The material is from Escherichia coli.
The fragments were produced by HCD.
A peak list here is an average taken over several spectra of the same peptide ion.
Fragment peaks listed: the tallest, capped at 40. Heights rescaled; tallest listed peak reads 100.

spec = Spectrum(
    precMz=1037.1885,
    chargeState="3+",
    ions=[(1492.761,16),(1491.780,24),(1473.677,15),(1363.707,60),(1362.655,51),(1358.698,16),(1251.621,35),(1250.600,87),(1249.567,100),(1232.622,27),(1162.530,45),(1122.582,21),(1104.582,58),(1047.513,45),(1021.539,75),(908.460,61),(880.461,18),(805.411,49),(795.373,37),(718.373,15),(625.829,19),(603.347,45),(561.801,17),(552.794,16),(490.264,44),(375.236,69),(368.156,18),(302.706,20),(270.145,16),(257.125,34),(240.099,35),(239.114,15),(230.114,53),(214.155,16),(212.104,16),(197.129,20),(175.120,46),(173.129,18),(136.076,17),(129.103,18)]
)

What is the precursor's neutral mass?
Using (m/z − 1.00728) × 3, the mass is 3108.544 Da.

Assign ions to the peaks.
[(173.13, "a2"), (175.12, "y1"), (212.10, "internal-TQ-H2O"), (230.11, "internal-TQ"), (257.13, "internal-QQ"), (375.24, "y3"), (490.26, "y4"), (552.79, "b10-H2O(2+)"), (561.80, "b10(2+)"), (603.35, "y5"), (625.83, "b11(2+)"), (718.37, "y6"), (795.37, "b7"), (805.41, "y7"), (880.46, "a8"), (908.46, "b8"), (1021.54, "b9"), (1047.51, "y9"), (1104.58, "b10-H2O"), (1122.58, "b10"), (1162.53, "y10"), (1232.62, "b11-H2O"), (1249.57, "y11"), (1362.66, "y12"), (1473.68, "y13-NH3"), (1491.78, "b13"), (1492.76, "b13+i")]

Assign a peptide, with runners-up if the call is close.
  ISNAH[+57.0215]SQLLTQLQQQLSDNQSDIDSLR (probable)
  [+57.0215]-ISNAHSQLLTQLQQQLSDNQSDIDSLR (outside chance)
Localization is not certain.